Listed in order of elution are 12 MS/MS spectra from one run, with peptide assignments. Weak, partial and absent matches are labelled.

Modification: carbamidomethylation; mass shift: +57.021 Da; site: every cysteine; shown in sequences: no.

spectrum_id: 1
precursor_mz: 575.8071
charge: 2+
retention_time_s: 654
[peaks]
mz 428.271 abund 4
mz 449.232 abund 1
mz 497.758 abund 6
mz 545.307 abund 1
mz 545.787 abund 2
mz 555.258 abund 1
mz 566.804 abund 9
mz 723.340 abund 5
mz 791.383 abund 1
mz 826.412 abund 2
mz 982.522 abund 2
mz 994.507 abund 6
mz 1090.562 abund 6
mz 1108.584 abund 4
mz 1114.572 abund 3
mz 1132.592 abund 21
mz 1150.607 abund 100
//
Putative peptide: APRPEGDRPR
Posterior probability: 0.90
Mods: none | Matched intensity: 70%
Ion assignments: [(428.271, "y3"), (566.804, "p-H2O++"), (723.340, "b7"), (826.412, "y7"), (982.522, "y8"), (1150.607, "p")]

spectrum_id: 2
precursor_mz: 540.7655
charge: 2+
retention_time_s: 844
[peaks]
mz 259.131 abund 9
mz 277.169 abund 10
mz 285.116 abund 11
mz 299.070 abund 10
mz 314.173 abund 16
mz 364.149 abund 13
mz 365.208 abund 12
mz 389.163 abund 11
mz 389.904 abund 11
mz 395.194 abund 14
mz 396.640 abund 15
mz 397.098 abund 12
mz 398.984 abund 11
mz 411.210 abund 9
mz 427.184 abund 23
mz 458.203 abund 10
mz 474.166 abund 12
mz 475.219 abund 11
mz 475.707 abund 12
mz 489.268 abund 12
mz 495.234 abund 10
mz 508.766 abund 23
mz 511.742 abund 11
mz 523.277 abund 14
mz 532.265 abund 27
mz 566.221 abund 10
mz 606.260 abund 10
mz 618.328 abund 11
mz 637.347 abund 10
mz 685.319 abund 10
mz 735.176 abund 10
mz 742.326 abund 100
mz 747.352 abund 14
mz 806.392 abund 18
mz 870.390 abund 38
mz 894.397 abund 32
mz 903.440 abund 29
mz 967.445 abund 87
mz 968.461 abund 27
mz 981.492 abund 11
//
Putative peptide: LPQGPHM[Oxidation]ER
Posterior probability: 0.98
Mods: oxidation on M7 | Matched intensity: 47%
Ion assignments: [(427.184, "y7-NH3++"), (475.219, "y8-H2O++"), (475.707, "y8-NH3++"), (508.766, "p-CH4SO++"), (685.319, "y5"), (742.326, "y6"), (806.392, "y7-CH4SO"), (870.390, "y7"), (903.440, "y8-CH4SO"), (967.445, "y8")]

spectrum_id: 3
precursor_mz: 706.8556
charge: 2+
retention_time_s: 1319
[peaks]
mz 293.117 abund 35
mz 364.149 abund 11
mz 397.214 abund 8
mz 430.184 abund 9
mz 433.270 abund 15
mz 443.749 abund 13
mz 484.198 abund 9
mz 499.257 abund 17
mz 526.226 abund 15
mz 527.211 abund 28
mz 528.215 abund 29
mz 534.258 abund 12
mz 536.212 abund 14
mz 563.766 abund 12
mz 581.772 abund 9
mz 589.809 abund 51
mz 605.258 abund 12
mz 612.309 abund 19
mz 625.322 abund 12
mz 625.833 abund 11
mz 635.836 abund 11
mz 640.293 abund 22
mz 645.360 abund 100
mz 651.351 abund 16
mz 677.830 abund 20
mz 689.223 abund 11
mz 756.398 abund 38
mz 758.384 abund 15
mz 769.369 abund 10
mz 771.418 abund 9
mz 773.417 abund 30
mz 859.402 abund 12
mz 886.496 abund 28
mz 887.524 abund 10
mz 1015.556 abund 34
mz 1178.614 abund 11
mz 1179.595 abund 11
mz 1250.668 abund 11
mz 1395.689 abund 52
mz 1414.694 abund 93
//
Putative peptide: YAYEIQPDGTKK
Posterior probability: 0.99
Mods: none | Matched intensity: 46%
Ion assignments: [(364.149, "int(AYE)"), (433.270, "y4"), (443.749, "y8++"), (527.211, "b4"), (534.258, "int(YEIQ)"), (589.809, "y10++"), (625.322, "y11++"), (640.293, "b5"), (645.360, "y6"), (756.398, "y7-NH3"), (773.417, "y7"), (886.496, "y8"), (1015.556, "y9"), (1178.614, "y10")]

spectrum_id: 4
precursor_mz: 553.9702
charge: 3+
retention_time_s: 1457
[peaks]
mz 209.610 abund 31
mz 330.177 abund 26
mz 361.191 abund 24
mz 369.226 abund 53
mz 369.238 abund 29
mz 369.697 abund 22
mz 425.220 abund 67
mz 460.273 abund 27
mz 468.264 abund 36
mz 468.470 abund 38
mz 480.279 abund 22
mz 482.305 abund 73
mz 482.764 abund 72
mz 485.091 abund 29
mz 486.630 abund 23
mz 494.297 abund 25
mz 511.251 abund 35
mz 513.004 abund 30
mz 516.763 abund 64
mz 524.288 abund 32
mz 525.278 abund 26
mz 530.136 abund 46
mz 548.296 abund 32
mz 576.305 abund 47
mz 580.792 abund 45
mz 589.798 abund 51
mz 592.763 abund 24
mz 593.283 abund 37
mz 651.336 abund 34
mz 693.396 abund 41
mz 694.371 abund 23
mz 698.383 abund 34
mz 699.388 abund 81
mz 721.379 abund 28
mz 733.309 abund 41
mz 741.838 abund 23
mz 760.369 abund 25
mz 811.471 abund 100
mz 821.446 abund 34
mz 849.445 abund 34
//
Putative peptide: LRDHAGAQLSELPPR
Posterior probability: 0.90
Mods: none | Matched intensity: 40%
Ion assignments: [(361.191, "b7++"), (369.226, "y3"), (425.220, "b8++"), (482.305, "y4"), (516.763, "b10-NH3++"), (525.278, "b10++"), (548.296, "p-NH3+++"), (580.792, "b11-H2O++"), (589.798, "b11++"), (698.383, "y6"), (721.379, "b7"), (811.471, "y7"), (849.445, "b8")]

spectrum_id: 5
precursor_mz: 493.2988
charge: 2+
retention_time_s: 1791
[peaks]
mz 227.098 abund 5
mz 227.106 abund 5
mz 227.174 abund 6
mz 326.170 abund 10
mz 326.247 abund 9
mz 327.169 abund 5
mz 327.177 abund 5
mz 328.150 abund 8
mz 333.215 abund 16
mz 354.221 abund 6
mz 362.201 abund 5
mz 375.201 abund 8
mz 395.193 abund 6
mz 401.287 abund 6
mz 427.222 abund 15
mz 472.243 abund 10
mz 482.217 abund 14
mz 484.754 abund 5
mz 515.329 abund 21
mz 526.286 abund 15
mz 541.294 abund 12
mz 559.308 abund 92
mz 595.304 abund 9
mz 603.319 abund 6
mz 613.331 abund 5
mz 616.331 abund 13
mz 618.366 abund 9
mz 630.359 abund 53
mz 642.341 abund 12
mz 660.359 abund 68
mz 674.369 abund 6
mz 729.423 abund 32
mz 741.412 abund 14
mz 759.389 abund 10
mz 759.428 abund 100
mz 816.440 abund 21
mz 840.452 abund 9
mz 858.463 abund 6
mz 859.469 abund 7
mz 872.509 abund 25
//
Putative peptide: LLVTPEVSK
Posterior probability: 0.99
Mods: none | Matched intensity: 57%
Ion assignments: [(227.106, "int(PE)"), (227.174, "b2"), (326.170, "int(PEV)"), (326.247, "b3"), (328.150, "int(TPE)"), (333.215, "y3"), (427.222, "int(VTPE)"), (541.294, "y5-H2O"), (559.308, "y5"), (642.341, "y6-H2O"), (660.359, "y6"), (741.412, "y7-H2O"), (759.428, "y7"), (872.509, "y8")]

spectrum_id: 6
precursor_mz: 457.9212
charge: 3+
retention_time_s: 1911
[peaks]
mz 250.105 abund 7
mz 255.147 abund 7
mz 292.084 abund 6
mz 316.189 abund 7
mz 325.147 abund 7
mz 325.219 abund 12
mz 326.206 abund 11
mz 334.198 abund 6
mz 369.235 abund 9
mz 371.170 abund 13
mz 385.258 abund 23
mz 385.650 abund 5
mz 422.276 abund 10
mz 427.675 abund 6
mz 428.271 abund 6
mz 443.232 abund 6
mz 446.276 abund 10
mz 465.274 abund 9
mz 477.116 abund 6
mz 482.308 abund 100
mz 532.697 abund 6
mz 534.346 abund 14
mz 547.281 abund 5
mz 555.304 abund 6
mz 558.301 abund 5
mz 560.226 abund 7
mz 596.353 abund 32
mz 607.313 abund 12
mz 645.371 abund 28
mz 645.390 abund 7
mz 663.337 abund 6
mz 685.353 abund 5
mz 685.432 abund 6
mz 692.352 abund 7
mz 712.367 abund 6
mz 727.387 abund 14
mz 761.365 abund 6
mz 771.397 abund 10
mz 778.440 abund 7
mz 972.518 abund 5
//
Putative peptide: LKGFAQMNPPIR
Posterior probability: 0.90
Mods: none | Matched intensity: 46%
Ion assignments: [(385.258, "y3"), (428.271, "b4-H2O"), (446.276, "b4"), (482.308, "y4"), (596.353, "y5"), (645.371, "b6"), (727.387, "y6")]

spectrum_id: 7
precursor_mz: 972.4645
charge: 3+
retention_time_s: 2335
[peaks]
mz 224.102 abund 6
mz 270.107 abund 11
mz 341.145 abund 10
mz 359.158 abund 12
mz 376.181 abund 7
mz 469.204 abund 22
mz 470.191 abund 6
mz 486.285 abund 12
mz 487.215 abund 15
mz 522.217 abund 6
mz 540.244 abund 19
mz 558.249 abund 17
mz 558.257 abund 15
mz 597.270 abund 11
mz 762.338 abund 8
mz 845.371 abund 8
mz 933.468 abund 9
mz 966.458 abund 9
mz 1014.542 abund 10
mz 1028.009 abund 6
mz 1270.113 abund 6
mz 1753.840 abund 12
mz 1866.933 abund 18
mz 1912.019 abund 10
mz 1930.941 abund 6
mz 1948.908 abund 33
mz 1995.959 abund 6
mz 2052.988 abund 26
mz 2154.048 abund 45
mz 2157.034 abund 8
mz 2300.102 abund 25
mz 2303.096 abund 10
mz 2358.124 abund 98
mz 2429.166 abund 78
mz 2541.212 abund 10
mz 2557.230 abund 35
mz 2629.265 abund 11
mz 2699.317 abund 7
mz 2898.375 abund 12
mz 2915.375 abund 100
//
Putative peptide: ESAAQAGFTGEIQSLTSGCAYKGDEPIK
Posterior probability: 0.90
Mods: only the fixed ones | Matched intensity: 81%
Ion assignments: [(270.107, "b3-H2O"), (341.145, "b4-H2O"), (359.158, "b4"), (469.204, "b5-H2O"), (470.191, "b5-NH3"), (486.285, "y4"), (487.215, "b5"), (540.244, "b6-H2O"), (558.249, "b6"), (597.270, "b7-H2O"), (762.338, "b8"), (845.371, "b9-H2O"), (966.458, "p-H2O+++"), (1270.113, "y24-H2O++"), (1753.840, "y16"), (1866.933, "y17"), (1948.908, "b20-H2O"), (1995.959, "y18"), (2052.988, "y19"), (2154.048, "y20"), (2358.124, "y22"), (2429.166, "y23"), (2557.230, "y24"), (2699.317, "y26"), (2915.375, "p")]

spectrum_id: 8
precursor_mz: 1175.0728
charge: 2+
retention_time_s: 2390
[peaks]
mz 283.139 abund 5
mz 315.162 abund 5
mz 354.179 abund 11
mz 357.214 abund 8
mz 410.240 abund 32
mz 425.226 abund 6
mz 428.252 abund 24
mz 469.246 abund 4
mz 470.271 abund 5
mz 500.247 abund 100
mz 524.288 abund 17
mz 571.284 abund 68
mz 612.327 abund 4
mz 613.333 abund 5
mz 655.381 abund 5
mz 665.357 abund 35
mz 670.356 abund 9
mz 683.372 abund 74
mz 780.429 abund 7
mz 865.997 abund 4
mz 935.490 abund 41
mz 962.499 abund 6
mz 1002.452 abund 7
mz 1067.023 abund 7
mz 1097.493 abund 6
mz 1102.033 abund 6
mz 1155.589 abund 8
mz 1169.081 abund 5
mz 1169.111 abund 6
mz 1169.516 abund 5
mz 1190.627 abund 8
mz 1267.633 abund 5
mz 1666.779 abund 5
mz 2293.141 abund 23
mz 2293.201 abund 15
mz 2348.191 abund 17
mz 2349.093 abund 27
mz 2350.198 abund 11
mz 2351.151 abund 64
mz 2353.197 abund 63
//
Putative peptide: AAATLPSAPPMMQM[Oxidation]PPAVAPNAAQ
Posterior probability: 0.70
Alternative assignments: AAATLPSAPPMM[Oxidation]QMPPAVAPNAAQ (prob. 0.10); AAATLPSAPPM[Oxidation]MQMPPAVAPNAAQ (prob. 0.05)
Localization is not certain.
Ion assignments (best match): [(283.139, "int(APN)"), (315.162, "b4"), (354.179, "int(APNA)"), (357.214, "int(AATL)"), (410.240, "b5-H2O"), (428.252, "b5"), (500.247, "y5"), (571.284, "y6"), (612.327, "b7"), (655.381, "a8"), (665.357, "b8-H2O"), (670.356, "y7"), (683.372, "b8"), (780.429, "b9"), (935.490, "y10"), (1267.633, "b13"), (1666.779, "y16")]

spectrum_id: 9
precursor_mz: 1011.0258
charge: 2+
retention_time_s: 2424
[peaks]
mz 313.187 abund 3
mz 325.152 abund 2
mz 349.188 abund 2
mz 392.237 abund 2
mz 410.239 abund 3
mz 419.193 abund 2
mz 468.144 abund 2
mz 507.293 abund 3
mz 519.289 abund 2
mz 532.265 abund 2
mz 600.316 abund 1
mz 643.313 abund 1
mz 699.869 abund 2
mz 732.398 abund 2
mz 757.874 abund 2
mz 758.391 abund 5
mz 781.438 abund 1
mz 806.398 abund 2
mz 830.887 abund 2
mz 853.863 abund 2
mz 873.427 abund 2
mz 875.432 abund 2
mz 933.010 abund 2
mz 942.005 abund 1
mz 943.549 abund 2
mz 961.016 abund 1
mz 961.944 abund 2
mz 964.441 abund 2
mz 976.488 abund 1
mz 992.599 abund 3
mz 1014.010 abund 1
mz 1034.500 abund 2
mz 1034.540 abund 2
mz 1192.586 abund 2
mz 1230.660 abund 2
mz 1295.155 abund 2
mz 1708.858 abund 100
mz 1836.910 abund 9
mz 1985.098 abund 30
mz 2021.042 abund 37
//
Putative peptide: LAQPPPPGALMSESLIEDR
Posterior probability: 0.90
Mods: none | Matched intensity: 67%
Ion assignments: [(313.187, "b3"), (349.188, "int(PPPG)"), (410.239, "b4"), (419.193, "y3"), (507.293, "b5"), (532.265, "y4"), (757.874, "y14++"), (806.398, "y15++"), (1192.586, "y10"), (1708.858, "y16"), (1836.910, "y17"), (2021.042, "p")]

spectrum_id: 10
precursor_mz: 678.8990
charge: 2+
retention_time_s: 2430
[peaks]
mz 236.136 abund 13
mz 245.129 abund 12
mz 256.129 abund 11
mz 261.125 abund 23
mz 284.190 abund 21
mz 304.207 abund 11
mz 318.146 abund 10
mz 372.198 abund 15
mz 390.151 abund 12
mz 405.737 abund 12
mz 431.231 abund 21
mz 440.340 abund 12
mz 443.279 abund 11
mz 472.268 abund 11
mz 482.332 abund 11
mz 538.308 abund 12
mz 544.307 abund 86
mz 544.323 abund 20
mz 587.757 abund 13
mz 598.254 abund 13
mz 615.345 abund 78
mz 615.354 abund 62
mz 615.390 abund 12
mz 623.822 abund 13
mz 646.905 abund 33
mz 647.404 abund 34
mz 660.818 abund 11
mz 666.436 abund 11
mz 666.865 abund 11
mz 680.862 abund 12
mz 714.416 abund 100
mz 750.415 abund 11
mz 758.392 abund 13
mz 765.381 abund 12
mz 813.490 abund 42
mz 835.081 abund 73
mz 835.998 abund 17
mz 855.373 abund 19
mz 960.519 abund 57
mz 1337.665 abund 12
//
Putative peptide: GLLLM[Oxidation]VVAPSGVGK
Posterior probability: 0.90
Mods: oxidation on M5 | Matched intensity: 47%
Ion assignments: [(256.129, "int(APS)"), (544.307, "y6"), (544.323, "b5"), (615.345, "y7"), (646.905, "p-CH4SO++"), (647.404, "p-CH4SO++ 13C"), (714.416, "y8"), (813.490, "b8"), (960.519, "y10")]

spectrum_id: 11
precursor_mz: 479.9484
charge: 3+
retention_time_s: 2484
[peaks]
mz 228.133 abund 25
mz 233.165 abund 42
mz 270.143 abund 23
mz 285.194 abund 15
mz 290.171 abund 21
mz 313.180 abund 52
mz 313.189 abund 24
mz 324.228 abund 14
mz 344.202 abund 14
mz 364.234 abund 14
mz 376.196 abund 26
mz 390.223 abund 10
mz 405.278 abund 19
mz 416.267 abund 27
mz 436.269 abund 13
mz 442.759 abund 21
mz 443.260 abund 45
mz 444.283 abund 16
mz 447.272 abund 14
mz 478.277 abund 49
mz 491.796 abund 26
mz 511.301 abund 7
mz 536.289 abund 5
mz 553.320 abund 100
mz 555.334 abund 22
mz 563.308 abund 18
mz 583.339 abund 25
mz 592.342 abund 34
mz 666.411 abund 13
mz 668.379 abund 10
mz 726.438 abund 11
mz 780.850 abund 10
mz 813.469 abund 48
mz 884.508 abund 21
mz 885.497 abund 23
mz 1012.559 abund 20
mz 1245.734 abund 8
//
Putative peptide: AAIGLGAAFLHLGAR
Posterior probability: 0.99
Mods: none | Matched intensity: 48%
Ion assignments: [(228.133, "int(GLG)"), (285.194, "a4"), (313.189, "b4"), (364.234, "int(LHL)"), (416.267, "y4"), (442.759, "y8++"), (478.277, "y9++"), (511.301, "int(FLHL)"), (536.289, "y5-NH3"), (553.320, "y5"), (583.339, "y12-NH3++"), (666.411, "y6"), (813.469, "y7"), (884.508, "y8"), (1012.559, "y10"), (1245.734, "b14-H2O")]

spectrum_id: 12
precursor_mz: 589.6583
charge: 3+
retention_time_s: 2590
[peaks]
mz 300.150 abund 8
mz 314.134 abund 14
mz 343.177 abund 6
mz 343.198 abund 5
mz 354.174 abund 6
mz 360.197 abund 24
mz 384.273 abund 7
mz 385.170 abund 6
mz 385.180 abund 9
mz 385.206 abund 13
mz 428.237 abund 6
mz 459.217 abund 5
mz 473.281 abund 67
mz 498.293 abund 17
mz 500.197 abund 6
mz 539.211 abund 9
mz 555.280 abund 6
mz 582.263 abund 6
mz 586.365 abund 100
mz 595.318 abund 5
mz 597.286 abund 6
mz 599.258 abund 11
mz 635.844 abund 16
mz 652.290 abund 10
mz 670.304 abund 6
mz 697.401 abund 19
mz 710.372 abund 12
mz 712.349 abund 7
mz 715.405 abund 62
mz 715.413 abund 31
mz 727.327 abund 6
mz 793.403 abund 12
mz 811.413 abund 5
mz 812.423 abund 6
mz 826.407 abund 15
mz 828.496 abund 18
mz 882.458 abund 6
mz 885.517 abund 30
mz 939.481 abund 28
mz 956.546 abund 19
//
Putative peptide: LVGLDPDTAGLEIINAR
Posterior probability: 0.99
Mods: none | Matched intensity: 67%
Ion assignments: [(314.134, "int(PDT)"), (343.177, "y3-NH3"), (343.198, "int(TAGL)"), (360.197, "y3"), (385.170, "int(PDTA)"), (385.206, "int(VGLD)"), (473.281, "y4"), (498.293, "b5"), (555.280, "int(PDTAGL)"), (586.365, "y5"), (697.401, "y6-H2O"), (710.372, "b7"), (715.413, "y6"), (793.403, "b8-H2O"), (811.413, "b8"), (828.496, "y7"), (882.458, "b9"), (885.517, "y8"), (939.481, "b10"), (956.546, "y9")]

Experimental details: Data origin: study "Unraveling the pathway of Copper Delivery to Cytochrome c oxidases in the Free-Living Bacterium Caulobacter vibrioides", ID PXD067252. Sample species: Caulobacter vibrioides NA1000. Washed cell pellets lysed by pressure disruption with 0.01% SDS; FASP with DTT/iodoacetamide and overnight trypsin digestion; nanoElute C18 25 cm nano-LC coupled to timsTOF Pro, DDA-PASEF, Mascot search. Sample conditions: strain: NA1000; material: whole cells. Proteolysis was carried out with trypsin. These spectra were measured on timsTOF Pro.